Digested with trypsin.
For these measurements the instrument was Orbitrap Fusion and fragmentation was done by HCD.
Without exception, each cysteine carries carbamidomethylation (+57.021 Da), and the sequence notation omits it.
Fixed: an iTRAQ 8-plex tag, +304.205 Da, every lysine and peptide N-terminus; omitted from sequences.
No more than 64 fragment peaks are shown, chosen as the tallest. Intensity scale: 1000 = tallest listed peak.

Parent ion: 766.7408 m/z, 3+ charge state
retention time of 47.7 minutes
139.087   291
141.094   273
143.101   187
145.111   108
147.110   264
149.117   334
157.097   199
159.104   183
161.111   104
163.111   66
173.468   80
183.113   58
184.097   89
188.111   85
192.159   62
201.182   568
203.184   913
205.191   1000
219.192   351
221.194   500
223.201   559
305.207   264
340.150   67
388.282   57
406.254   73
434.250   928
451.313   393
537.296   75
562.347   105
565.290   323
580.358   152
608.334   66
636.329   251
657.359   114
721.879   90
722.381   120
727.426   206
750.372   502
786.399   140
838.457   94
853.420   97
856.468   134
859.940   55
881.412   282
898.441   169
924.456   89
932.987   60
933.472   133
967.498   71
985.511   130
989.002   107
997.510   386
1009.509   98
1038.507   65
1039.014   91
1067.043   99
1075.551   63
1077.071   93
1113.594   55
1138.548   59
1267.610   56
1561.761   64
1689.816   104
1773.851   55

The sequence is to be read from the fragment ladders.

The precursor at m/z 766.7408 with charge 3+ has a neutral mass of 2297.201 Da.

Starting from water plus a proton (19.018), the y series reads from the C-terminus:
y1 451.313: +432.295 = K(+304.21)
y2 580.358: +129.045 = E
y3 727.426: +147.068 = F
y4 856.468: +129.042 = E
y5 985.511: +129.043 = E
Gap from the last y ion to MH+: 1312.70 = a gap, left open

b series, N-terminal end first, starting from the mass of a proton (1.007):
b1 434.250: +433.243 = E with the terminal +304.21
b2 565.290: +131.040 = M
b3 636.329: +71.039 = A
b4 750.372: +114.043 = N
b5 881.412: +131.040 = M

b 881.412 plus y 985.511 differs from the neutral mass plus two protons by 432.29 = K(+304.21)

We match the spectrum to EMANMKEEFEK, calculated mass 2297.216 Da.

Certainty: 99%
Matched peaks:
  406.25 a1
  434.25 b1
  451.31 y1
  537.30 a2
  562.35 y2-H2O
  565.29 b2
  580.36 y2
  608.33 a3
  636.33 b3
  657.36 b6^2+
  721.88 b7^2+
  722.38 a4
  727.43 y3
  750.37 b4
  786.40 b8^2+
  838.46 y4-H2O
  853.42 a5
  856.47 y4
  859.94 b9^2+
  881.41 b5
  924.46 b10^2+
  932.99 y10^2+
  967.50 y5-H2O
  985.51 y5